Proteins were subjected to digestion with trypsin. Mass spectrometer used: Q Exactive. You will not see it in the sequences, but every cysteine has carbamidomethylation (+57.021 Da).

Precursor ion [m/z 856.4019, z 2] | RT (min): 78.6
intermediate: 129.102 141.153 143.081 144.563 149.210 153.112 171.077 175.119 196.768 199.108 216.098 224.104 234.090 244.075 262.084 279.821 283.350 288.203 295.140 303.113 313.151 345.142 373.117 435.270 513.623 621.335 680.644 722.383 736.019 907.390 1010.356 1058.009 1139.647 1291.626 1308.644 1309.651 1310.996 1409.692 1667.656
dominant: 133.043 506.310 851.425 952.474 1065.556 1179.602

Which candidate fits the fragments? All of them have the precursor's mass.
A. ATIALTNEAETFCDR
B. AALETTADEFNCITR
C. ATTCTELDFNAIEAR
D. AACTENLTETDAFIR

Choose D, AACTENLTETDAFIR.

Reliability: 99%
Peak annotations: 133.043 is imm C(cam) | 143.081 is b2 | 175.119 is y1 | 234.090 is internal CT-CO | 244.075 is internal CT-H2O | 262.084 is internal CT | 288.203 is y2 | 303.113 is b3 | 345.142 is internal TEN | 435.270 is y3 | 506.310 is y4 | 621.335 is y5 | 722.383 is y6 | 851.425 is y7 | 952.474 is y8 | 1065.556 is y9 | 1179.602 is y10 | 1291.626 is y11-NH3 | 1308.644 is y11 | 1309.651 is y11 13C | 1409.692 is y12